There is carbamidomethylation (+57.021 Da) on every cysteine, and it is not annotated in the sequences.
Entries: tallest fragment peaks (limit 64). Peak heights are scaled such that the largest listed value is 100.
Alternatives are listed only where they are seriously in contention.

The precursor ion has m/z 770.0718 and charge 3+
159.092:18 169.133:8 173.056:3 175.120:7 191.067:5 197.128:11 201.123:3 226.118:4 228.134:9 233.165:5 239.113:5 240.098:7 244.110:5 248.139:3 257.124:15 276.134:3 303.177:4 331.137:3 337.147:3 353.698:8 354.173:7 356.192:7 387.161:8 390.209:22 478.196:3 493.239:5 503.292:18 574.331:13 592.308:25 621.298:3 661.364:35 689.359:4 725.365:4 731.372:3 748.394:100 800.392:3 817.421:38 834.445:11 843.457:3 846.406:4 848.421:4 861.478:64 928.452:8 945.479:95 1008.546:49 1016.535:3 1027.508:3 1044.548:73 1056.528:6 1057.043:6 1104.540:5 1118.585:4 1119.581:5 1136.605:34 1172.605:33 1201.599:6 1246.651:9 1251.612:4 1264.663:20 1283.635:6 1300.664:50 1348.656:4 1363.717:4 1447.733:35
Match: VPPPSNPQQVQQFLSSALSQR (very high)
PTMs: none; Calculated mass: 2307.1971 Da; Intensity explained: 85%; Backbone bonds with an ion: 16 of 20; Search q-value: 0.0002; Taxon: Arabidopsis thaliana; Precursor neutral mass: 2307.194 Da; Order not shown by the fragments: V1-P2, P3-N6
Ion assignments:
- 748.394: y7+
- 945.479: b9+
- 1044.548: b10+
- 861.478: y8+
- 1300.664: b12+
- 1008.546: y9+
- 817.421: b8+
- 1447.733: b13+
- 661.364: y6+
- 1136.605: y10+
- 1172.605: b11+
- 592.308: b6+
- 390.209: y3+
- 1264.663: y11+
- 503.292: y4+
- 257.124: int. QQ
- 574.331: y5+
- 197.128: b2+
- 228.134: int. QV
- 1246.651: y11-H2O+
- 169.133: a2+
- 928.452: b9-NH3+
- 356.192: int. QQV
- 175.120: y1+
- 1283.635: b12-NH3+
- 493.239: int. PPPSN
- 1119.581: y10-NH3+
- 226.118: int. PQ
- 1118.585: y10-H2O+
- 303.177: y2+
- 689.359: b7+
- 276.134: int. QF
- 248.139: int. QF-CO
- 800.392: b8-NH3+
- 201.123: int. LS
- 621.298: int. PPSNPQ
- 731.372: y7-NH3+

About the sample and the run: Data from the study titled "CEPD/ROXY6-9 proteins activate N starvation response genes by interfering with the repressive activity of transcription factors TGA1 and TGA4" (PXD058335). The material is from Arabidopsis thaliana. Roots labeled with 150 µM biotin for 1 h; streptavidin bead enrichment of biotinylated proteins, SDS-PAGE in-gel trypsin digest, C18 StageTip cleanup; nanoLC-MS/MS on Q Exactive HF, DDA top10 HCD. Sample conditions: strain: Col-0; material: root; treatment: biotin 150 µM, 1 h; extract: streptavidin pull-down of biotinylated proteins. Enzymatic digestion was performed using trypsin. The experiment used Q Exactive HF as its mass spectrometer. These are deconvoluted peaks, so an ion of higher charge, the precursor included, can appear at its 1+ m/z.